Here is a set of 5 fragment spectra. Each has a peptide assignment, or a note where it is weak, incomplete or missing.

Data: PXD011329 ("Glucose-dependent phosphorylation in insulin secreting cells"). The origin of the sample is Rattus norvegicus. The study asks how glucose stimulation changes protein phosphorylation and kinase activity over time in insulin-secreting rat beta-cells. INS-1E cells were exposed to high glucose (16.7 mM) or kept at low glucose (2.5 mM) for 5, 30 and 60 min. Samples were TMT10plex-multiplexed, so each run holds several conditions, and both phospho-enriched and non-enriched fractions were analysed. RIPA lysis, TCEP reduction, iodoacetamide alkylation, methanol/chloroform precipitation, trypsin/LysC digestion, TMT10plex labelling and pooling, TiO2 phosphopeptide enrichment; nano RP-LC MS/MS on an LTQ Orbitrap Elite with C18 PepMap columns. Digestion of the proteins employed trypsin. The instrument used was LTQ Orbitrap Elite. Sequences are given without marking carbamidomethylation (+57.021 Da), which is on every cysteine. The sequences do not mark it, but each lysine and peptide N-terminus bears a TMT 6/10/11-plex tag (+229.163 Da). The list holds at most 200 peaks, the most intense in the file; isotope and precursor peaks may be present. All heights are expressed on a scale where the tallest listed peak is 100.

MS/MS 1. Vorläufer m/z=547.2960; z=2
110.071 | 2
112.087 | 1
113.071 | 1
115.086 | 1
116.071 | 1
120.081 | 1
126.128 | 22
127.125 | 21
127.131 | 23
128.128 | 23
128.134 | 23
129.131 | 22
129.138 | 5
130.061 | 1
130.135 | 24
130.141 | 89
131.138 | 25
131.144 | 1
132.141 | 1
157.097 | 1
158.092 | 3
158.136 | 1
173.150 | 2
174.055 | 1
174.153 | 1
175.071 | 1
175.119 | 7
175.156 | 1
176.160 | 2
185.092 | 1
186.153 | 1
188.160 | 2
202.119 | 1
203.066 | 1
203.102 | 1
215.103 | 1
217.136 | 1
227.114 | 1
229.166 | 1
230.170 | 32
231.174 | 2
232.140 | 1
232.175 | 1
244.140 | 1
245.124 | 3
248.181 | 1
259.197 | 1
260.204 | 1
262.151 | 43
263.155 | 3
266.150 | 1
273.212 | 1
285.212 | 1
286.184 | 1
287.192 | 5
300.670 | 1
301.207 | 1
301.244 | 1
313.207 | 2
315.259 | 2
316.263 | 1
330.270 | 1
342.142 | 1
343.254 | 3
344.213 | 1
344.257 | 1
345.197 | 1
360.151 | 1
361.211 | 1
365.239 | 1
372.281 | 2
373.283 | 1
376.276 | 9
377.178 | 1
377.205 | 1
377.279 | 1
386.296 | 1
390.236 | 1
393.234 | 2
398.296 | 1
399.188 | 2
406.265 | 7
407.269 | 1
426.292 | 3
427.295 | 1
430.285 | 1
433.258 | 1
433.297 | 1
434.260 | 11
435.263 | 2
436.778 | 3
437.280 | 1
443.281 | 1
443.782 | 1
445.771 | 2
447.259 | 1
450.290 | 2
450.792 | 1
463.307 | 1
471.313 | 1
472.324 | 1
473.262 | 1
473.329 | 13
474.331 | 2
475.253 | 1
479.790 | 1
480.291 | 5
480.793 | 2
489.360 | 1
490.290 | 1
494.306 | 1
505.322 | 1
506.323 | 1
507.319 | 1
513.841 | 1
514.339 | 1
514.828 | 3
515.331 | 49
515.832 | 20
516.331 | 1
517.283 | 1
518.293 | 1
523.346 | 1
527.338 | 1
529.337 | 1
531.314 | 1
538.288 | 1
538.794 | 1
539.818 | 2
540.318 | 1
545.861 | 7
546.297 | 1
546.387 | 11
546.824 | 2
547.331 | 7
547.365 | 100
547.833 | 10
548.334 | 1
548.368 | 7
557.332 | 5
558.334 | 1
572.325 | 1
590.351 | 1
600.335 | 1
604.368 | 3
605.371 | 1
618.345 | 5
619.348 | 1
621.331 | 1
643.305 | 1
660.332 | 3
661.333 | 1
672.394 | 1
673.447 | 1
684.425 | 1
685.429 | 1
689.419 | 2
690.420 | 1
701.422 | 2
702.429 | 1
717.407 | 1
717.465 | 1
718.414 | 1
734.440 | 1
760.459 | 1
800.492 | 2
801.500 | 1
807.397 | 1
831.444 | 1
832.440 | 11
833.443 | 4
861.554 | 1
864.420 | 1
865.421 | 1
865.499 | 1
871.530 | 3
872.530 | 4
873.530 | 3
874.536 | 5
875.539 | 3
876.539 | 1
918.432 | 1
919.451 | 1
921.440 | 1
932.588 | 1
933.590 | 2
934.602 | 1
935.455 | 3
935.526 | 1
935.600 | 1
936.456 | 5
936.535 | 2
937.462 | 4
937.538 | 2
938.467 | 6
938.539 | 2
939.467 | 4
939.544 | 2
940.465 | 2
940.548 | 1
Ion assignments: [(130.14, "reporter ion"), (262.15, "y2"), (230.17, "intact tag"), (131.14, "reporter ion"), (130.14, "reporter ion"), (128.13, "reporter ion"), (128.13, "reporter ion"), (127.13, "reporter ion"), (126.13, "reporter ion"), (129.13, "reporter ion"), (127.13, "reporter ion"), (832.44, "b6"), (434.26, "b2"), (406.27, "a2"), (175.12, "y1"), (129.14, "reporter ion"), (287.19, "b1"), (618.35, "b4"), (833.44, "b6 isotope"), (245.12, "y2-17"), (158.09, "y1-17"), (660.33, "y6"), (263.16, "y2 isotope"), (399.19, "int. PSVD"), (231.17, "intact tag isotope"), (689.42, "a5"), (435.26, "b2 isotope"), (717.41, "b5"), (600.34, "b4-18"), (112.09, "imm(R-17)"), (590.35, "a4"), (407.27, "a2 isotope"), (619.35, "b4 isotope"), (131.14, "reporter ion"), (259.20, "a1"), (132.14, "reporter ion isotope"), (643.31, "y6-17"), (360.15, "y3-17"), (661.33, "y6 isotope"), (807.40, "y7"), (244.14, "y2-18"), (538.29, "prec-18^2+"), (120.08, "imm(F)"), (690.42, "a5 isotope"), (718.41, "b5 isotope"), (538.79, "prec-18^2+ isotope"), (377.18, "y3"), (531.31, "b3"), (232.18, "intact tag 2nd isotope")]
Candidates: {"GFPSVDSR": "secure, 99%"}
Protein's organism: Rattus norvegicus

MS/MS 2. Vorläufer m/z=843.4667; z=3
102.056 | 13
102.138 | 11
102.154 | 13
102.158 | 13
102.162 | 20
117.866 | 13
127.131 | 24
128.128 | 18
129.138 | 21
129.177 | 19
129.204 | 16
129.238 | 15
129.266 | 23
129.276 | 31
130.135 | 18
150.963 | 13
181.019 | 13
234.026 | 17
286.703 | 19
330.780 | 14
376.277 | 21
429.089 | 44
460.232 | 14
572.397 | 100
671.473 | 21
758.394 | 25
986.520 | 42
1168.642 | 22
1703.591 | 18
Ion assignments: [(572.40, "y3"), (986.52, "b7"), (758.39, "b5"), (127.13, "reporter ion"), (129.14, "reporter ion"), (376.28, "y1"), (671.47, "y4"), (286.70, "y3^2+"), (128.13, "reporter ion"), (130.14, "reporter ion"), (102.06, "imm(E)")]
Candidates: {"LDGNELDLSLSDLNEVPVK": "uncertain, 60%"}

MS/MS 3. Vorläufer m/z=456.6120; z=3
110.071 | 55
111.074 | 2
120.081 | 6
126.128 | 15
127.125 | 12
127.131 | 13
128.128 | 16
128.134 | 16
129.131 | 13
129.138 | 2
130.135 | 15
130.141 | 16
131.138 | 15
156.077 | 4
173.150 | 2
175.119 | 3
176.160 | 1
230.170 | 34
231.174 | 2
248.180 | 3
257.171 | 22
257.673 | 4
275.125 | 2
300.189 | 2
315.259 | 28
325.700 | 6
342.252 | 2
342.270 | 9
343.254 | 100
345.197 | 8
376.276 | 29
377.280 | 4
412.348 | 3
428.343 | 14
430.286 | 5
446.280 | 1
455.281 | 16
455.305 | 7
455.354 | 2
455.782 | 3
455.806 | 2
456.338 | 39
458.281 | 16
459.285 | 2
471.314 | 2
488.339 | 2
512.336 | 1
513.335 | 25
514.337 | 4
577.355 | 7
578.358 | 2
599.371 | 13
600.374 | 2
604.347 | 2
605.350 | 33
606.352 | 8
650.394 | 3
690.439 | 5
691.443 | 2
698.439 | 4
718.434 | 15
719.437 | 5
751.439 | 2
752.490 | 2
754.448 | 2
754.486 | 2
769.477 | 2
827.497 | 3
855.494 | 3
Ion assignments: [(110.07, "imm(H)"), (230.17, "intact tag"), (605.35, "b3"), (376.28, "y1"), (513.34, "y2"), (257.17, "y2^2+"), (458.28, "b2"), (130.14, "reporter ion"), (128.13, "reporter ion"), (128.13, "reporter ion"), (126.13, "reporter ion"), (130.14, "reporter ion"), (718.43, "b4"), (131.14, "reporter ion"), (127.13, "reporter ion"), (129.13, "reporter ion"), (127.13, "reporter ion"), (345.20, "b1"), (606.35, "b3 isotope"), (577.36, "a3"), (325.70, "y3^2+"), (120.08, "imm(F)"), (719.44, "b4 isotope"), (690.44, "a4"), (430.29, "a2"), (514.34, "y2 isotope"), (377.28, "y1 isotope"), (257.67, "y2^2+ isotope"), (650.39, "y3"), (855.49, "b5"), (827.50, "a5"), (111.07, "imm(H) isotope"), (231.17, "intact tag isotope"), (459.29, "b2 isotope"), (129.14, "reporter ion"), (275.13, "int. HH"), (578.36, "a3 isotope"), (691.44, "a4 isotope")]
Candidates: {"DLFLHHK": "secure, 99%"}
Protein's organism: Rattus norvegicus

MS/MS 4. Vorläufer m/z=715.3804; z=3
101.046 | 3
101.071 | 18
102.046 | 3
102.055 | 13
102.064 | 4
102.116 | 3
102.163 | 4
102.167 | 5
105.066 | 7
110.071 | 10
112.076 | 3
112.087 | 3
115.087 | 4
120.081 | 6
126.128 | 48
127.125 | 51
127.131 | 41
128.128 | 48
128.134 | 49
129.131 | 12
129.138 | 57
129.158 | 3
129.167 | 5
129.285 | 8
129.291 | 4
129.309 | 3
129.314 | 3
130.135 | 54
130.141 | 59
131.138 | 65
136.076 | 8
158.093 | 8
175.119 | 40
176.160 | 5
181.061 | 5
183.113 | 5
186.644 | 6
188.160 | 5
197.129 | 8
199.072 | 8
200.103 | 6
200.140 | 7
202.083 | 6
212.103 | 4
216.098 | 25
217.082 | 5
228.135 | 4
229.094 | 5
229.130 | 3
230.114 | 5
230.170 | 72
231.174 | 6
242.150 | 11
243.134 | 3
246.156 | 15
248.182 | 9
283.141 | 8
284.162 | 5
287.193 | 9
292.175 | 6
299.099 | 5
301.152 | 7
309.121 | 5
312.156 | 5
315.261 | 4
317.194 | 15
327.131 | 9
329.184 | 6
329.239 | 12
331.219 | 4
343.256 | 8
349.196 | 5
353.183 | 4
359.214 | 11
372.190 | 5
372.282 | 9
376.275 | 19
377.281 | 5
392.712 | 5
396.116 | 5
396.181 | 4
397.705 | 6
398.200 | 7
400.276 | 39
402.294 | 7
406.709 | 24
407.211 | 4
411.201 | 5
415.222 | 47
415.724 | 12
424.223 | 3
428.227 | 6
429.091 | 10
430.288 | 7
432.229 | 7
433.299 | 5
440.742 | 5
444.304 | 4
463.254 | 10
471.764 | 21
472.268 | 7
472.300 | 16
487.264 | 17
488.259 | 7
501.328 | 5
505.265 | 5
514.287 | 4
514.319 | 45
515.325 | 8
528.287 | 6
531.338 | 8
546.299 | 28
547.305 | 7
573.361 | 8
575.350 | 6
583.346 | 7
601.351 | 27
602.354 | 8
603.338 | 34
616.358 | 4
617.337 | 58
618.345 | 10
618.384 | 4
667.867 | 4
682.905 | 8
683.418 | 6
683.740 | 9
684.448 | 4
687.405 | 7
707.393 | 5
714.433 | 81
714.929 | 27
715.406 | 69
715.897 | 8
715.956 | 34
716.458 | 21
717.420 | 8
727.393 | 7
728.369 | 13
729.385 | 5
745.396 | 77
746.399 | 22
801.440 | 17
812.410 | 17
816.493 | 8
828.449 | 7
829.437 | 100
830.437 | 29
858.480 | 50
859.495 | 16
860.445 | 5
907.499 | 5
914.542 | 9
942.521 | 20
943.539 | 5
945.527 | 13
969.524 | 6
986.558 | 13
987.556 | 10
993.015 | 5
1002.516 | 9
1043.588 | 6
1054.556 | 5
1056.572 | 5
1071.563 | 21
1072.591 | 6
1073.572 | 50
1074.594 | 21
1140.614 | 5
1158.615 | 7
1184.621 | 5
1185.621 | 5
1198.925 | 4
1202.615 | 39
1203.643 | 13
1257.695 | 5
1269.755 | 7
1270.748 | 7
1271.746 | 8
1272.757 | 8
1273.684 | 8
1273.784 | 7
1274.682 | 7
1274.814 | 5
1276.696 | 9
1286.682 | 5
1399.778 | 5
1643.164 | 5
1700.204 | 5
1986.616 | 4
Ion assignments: [(829.44, "b6"), (745.40, "y7"), (230.17, "intact tag"), (131.14, "reporter ion"), (130.14, "reporter ion"), (617.34, "y6"), (129.14, "reporter ion"), (130.14, "reporter ion"), (127.13, "reporter ion"), (1073.57, "y10"), (858.48, "y8"), (128.13, "reporter ion"), (126.13, "reporter ion"), (128.13, "reporter ion"), (514.32, "b3"), (127.13, "reporter ion"), (175.12, "y1"), (400.28, "b2"), (1202.62, "y11"), (830.44, "b6 isotope"), (546.30, "y5"), (601.35, "b4"), (216.10, "int. SQ"), (746.40, "y7 isotope"), (1071.56, "b8"), (942.52, "b7"), (101.07, "imm(Q)"), (801.44, "a6"), (812.41, "b6-17"), (246.16, "y2"), (317.19, "y3"), (728.37, "y7-17"), (102.06, "imm(E)"), (129.13, "reporter ion"), (242.15, "int. QL"), (618.35, "y6 isotope"), (287.19, "b1"), (372.28, "a2"), (515.33, "b3 isotope"), (283.14, "int. QAT-18"), (602.35, "b4 isotope"), (199.07, "int. ES-18"), (158.09, "y1-17"), (547.31, "y5 isotope"), (583.35, "b4-18"), (200.14, "int. IN-28"), (301.15, "int. QAT"), (428.23, "y4-17"), (200.10, "int. QA"), (329.18, "int. SQL"), (231.17, "intact tag isotope"), (202.08, "int. NS"), (528.29, "y5-18"), (372.19, "int. ATQA"), (229.09, "int. NN"), (230.11, "int. TQ"), (217.08, "int. ES"), (212.10, "int. TQ-18"), (228.14, "int. IN"), (243.13, "int. LE"), (229.13, "y2-17"), (112.09, "imm(R-17)")]
Candidates: {"GINSNNLESQLQATQAAR": "secure, 99%"}

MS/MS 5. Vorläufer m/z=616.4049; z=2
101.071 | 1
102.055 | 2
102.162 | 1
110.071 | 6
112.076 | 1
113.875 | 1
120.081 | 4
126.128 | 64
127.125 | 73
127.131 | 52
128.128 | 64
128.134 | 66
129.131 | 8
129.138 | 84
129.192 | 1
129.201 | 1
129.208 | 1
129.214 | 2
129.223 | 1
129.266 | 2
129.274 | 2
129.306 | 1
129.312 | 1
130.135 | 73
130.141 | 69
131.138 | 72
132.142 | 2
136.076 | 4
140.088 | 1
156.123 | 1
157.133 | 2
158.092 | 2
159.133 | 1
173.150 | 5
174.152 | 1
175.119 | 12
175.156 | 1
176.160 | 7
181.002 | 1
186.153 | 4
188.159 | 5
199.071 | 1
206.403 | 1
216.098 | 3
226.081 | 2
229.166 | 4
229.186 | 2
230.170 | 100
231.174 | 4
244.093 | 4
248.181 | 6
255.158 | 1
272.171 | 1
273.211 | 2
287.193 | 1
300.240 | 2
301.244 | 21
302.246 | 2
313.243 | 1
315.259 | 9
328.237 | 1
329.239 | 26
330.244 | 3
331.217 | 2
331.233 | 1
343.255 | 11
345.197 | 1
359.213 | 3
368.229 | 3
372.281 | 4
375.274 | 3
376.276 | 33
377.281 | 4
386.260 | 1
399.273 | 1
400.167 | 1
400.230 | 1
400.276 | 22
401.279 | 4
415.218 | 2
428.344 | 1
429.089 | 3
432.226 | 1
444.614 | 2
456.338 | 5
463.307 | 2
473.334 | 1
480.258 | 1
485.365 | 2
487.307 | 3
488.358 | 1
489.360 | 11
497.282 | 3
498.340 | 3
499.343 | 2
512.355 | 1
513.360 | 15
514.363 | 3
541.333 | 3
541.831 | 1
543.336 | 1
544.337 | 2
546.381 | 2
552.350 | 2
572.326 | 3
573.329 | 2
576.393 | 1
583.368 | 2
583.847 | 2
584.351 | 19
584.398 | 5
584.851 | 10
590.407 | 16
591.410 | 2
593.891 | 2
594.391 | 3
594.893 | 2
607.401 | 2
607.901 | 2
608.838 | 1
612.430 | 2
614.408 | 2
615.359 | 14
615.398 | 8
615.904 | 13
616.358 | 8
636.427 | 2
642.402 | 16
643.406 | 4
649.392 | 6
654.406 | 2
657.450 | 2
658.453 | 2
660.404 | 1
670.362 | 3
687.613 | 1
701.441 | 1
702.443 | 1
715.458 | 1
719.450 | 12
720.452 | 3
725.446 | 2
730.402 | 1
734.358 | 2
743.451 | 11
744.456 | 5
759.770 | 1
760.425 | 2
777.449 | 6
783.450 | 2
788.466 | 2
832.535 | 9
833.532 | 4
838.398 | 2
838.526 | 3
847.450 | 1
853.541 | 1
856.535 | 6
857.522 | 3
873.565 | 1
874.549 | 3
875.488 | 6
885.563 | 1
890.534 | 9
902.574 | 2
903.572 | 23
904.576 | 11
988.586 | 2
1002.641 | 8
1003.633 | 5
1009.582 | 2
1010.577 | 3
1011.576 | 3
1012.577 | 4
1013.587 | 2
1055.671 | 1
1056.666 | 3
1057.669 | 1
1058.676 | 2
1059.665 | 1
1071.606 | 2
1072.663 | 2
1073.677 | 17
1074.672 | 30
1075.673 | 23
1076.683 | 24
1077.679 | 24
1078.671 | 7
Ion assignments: [(230.17, "intact tag"), (129.14, "reporter ion"), (130.14, "reporter ion"), (127.13, "reporter ion"), (131.14, "reporter ion"), (130.14, "reporter ion"), (128.13, "reporter ion"), (126.13, "reporter ion"), (128.13, "reporter ion"), (127.13, "reporter ion"), (376.28, "y1"), (329.24, "b1"), (903.57, "y6"), (400.28, "b2"), (301.24, "a1"), (590.41, "y3"), (642.40, "b4"), (513.36, "b3"), (719.45, "y4"), (904.58, "y6 isotope"), (743.45, "b5"), (489.36, "y2"), (832.54, "y5"), (129.13, "reporter ion"), (856.54, "b6"), (744.46, "b5 isotope"), (231.17, "intact tag isotope"), (372.28, "a2"), (643.41, "b4 isotope"), (377.28, "y1 isotope"), (833.53, "y5 isotope"), (401.28, "b2 isotope"), (514.36, "b3 isotope"), (330.24, "b1 isotope"), (720.45, "y4 isotope"), (838.53, "b6-18"), (485.37, "a3"), (102.06, "imm(E)"), (302.25, "a1 isotope"), (725.45, "b5-18"), (614.41, "a4"), (415.22, "int. ALET"), (607.90, "prec-18^2+ isotope"), (607.40, "prec-18^2+"), (591.41, "y3 isotope"), (132.14, "reporter ion isotope"), (715.46, "a5"), (885.56, "y6-18"), (701.44, "y4-18")]
Candidates: {"VALETLK": "secure, 98%"}
Protein's organism: Rattus norvegicus